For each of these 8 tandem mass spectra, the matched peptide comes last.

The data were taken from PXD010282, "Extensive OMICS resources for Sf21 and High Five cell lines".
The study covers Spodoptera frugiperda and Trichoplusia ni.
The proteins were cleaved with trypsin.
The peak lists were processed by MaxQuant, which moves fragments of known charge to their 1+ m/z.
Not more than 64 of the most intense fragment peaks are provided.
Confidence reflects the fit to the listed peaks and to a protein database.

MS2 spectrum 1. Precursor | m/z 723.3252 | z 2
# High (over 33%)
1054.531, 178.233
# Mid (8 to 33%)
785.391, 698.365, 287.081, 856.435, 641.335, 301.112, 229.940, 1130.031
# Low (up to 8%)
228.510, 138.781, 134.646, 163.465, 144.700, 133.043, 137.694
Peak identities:
| m/z | ion |
|---|---|
| 1054.531 | y12+ |
| 785.391 | y9+ |
| 698.365 | y8+ |
| 287.081 | b3-H2O+ |
| 856.435 | y10+ |
| 641.335 | y7+ |
| 133.043 | imm C(cam) |
Candidate sequences:
  GSC[+57.0215]SPTASGPGPAGSR [90%]
Chemical formula: C56H92N20O23S

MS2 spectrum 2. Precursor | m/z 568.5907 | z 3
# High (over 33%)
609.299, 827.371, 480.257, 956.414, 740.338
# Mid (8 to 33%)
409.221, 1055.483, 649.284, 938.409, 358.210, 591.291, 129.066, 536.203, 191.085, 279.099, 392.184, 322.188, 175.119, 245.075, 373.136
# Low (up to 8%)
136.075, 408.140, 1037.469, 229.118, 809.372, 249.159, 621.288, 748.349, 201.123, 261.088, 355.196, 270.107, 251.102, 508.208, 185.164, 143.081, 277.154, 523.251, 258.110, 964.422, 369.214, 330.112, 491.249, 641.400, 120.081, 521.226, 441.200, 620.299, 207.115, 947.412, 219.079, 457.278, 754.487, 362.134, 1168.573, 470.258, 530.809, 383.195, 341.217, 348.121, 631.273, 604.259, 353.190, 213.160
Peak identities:
| m/z | ion |
|---|---|
| 609.299 | y5+ |
| 827.371 | y7+ |
| 480.257 | y4+ |
| 956.414 | y8+ |
| 740.338 | y6+ |
| 409.221 | y3+ |
| 1055.483 | y9+ |
| 649.284 | b6+ |
| 938.409 | y8-H2O+ |
| 591.291 | y5-H2O+ |
| 129.066 | b2+ |
| 536.203 | b5+ |
| 191.085 | int. SM-CO |
| 279.099 | int. DY |
| 392.184 | int. DYL |
| 322.188 | y2+ |
| 175.119 | y1+ |
| 245.075 | int. ED |
| 373.136 | b4+ |
| 136.075 | imm Y |
| 408.140 | int. EDY |
| 1037.469 | y9-H2O+ |
| 229.118 | int. VE |
| 249.159 | int. YL-CO |
| 621.288 | a6+ |
| 748.349 | b7+ |
| 201.123 | int. VE-CO |
| 261.088 | int. ME |
| 251.102 | int. DY-CO |
| 508.208 | a5+ |
| 185.164 | int. LV-CO |
| 277.154 | int. YL |
| 258.110 | b3+ |
| 964.422 | b9+ |
| 330.112 | int. ESM-H2O |
| 491.249 | int. DYLV |
| 120.081 | imm F |
| 521.226 | int. EDYL |
| 219.079 | int. SM |
| 1168.573 | y10+ |
| 348.121 | int. ESM |
| 631.273 | b6-H2O+ |
| 213.160 | int. LV |
Candidate sequences:
  GAEDYLVESMEASFR [99%]
Chemical formula: C73H110N18O27S

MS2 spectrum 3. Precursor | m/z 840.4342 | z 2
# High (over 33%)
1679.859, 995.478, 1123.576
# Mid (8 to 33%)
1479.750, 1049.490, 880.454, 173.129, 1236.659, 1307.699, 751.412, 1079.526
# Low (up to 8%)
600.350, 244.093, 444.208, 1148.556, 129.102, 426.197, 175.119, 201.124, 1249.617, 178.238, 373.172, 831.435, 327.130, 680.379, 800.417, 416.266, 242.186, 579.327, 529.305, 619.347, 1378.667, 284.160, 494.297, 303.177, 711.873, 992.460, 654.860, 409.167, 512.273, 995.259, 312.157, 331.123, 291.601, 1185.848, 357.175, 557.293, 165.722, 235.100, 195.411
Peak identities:
| m/z | ion |
|---|---|
| 1679.859 | prec+ |
| 995.478 | y8+ |
| 1123.576 | y9+ |
| 1479.750 | y13+ |
| 880.454 | y7+ |
| 173.129 | a2+ |
| 1236.659 | y10+ |
| 1307.699 | y11+ |
| 751.412 | y6+ |
| 244.093 | int. GDA |
| 444.208 | b5+ |
| 426.197 | b5-H2O+ |
| 175.119 | y1+ |
| 201.124 | b2+ |
| 373.172 | b4+ |
| 831.435 | prec-H2O++ |
| 680.379 | y5+ |
| 800.417 | b8+ |
| 416.266 | y3+ |
| 242.186 | int. LK |
| 579.327 | y4+ |
| 303.177 | y2+ |
| 711.873 | y12++ |
| 357.175 | int. IGDA |
| 557.293 | b6+ |
Candidate sequences:
  SIGDALKDEATYLQR [99%]
Chemical formula: C72H118N20O26

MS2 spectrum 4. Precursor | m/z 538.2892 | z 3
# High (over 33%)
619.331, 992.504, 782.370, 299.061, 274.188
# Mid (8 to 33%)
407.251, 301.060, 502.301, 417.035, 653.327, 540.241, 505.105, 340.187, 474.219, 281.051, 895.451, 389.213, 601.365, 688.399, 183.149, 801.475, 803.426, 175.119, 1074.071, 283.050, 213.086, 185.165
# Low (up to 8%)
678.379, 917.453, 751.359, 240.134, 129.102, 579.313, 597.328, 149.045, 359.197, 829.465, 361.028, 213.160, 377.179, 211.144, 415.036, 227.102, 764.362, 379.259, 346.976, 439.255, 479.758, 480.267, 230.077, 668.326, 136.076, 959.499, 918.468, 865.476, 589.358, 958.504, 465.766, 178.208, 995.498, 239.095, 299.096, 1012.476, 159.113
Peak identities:
| m/z | ion |
|---|---|
| 274.188 | y2+ |
| 502.301 | y4+ |
| 340.187 | b6-NH3++ |
| 389.213 | y3+ |
| 601.365 | y5+ |
| 688.399 | y6+ |
| 803.426 | y7+ |
| 175.119 | y1+ |
| 678.379 | b6-H2O+ |
| 917.453 | y8+ |
| 240.134 | b2-H2O+ |
| 579.313 | b5-H2O+ |
| 597.328 | b5+ |
| 439.255 | int. PELV |
| 668.326 | int. PELVND |
| 1012.476 | b9+ |
Candidate sequences:
  EKPELVNDSVIDVR [99%]
Chemical formula: C69H117N19O25

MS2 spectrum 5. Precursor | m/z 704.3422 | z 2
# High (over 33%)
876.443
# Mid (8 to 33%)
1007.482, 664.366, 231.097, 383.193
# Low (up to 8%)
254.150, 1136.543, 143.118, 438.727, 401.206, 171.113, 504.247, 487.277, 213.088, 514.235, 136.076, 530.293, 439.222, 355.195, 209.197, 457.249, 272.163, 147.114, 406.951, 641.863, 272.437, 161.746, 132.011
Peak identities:
| m/z | ion |
|---|---|
| 876.443 | y8+ |
| 1007.482 | y9+ |
| 664.366 | y6+ |
| 231.097 | int. TE |
| 383.193 | b4-H2O+ |
| 254.150 | b3-H2O+ |
| 1136.543 | y10+ |
| 143.118 | a2+ |
| 438.727 | y8++ |
| 401.206 | b4+ |
| 171.113 | b2+ |
| 504.247 | y9++ |
| 213.088 | int. PD |
| 514.235 | b5-H2O+ |
| 272.163 | b3+ |
Candidate sequences:
  GLTEMPDSTSLTR [90%]
Chemical formula: C57H98N16O23S

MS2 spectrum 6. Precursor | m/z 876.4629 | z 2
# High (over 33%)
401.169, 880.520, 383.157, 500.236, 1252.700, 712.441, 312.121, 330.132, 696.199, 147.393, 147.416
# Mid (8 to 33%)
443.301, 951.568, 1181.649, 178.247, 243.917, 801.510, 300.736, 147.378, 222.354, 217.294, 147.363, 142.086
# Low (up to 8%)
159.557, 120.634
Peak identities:
| m/z | ion |
|---|---|
| 401.169 | b4+ |
| 880.520 | y9+ |
| 383.157 | b4-H2O+ |
| 500.236 | b5+ |
| 1252.700 | y13+ |
| 712.441 | y7+ |
| 312.121 | b3-H2O+ |
| 330.132 | b3+ |
| 443.301 | y4+ |
| 951.568 | y10+ |
| 1181.649 | y12+ |
Candidate sequences:
  [+42.0106]-ADTAVATEAPAPATPAKK [90%]
Chemical formula: C76H126N20O27

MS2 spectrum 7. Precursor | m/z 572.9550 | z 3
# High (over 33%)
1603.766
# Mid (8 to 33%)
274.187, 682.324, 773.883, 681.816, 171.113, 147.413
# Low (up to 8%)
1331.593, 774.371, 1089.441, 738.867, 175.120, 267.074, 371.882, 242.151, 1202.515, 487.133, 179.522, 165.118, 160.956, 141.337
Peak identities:
| m/z | ion |
|---|---|
| 1603.766 | y14+ |
| 274.187 | y2+ |
| 682.324 | y11++ isotope |
| 773.883 | y13++ |
| 681.816 | y11++ |
| 171.113 | b2+ |
| 175.120 | y1+ |
| 242.151 | b3+ |
Candidate sequences:
  IGAIEQSTRDEQDVR [90%]
Chemical formula: C69H117N23O28

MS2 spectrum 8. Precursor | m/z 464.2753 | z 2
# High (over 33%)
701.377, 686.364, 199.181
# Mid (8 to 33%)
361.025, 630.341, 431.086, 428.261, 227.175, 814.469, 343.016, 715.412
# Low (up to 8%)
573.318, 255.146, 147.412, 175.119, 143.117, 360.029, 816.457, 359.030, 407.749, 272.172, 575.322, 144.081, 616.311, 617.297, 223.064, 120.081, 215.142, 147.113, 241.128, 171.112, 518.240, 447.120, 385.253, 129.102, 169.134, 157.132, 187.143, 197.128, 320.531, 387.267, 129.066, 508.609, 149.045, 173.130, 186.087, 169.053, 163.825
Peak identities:
| m/z | ion |
|---|---|
| 701.377 | y7+ |
| 199.181 | a2+ |
| 630.341 | y6+ |
| 227.175 | b2+ |
| 814.469 | y8+ |
| 573.318 | y5+ |
| 255.146 | y2-NH3+ |
| 175.119 | y1+ |
| 272.172 | y2+ |
| 385.253 | y3+ |
| 129.066 | int. AG |
| 186.087 | int. AGG |
Candidate sequences:
  LLAGGMLPR [99%]
Chemical formula: C41H74N12O10S